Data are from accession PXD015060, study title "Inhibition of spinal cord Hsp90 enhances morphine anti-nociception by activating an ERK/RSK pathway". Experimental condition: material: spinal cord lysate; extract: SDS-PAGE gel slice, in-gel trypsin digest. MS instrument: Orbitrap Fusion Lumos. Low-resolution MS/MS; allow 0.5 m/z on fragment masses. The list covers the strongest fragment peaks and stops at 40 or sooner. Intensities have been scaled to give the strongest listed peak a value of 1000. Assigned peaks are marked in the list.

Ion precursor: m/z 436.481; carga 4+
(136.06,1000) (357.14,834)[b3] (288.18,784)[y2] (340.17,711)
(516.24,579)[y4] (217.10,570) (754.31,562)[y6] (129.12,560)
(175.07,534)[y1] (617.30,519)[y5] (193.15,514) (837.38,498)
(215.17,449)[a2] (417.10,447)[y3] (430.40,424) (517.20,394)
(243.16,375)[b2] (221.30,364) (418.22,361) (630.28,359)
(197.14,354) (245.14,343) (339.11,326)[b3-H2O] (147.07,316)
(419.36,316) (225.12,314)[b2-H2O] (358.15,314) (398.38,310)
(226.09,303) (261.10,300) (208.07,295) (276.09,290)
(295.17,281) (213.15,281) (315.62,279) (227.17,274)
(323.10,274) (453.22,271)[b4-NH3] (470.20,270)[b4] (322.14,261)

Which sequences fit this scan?
KNNIPFQM(ox)HTVELR
Estimated probability: 0.99

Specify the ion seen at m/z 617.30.
That peak, m/z 617.30, is y5: the last 5 residues (TVELR), charge 1+.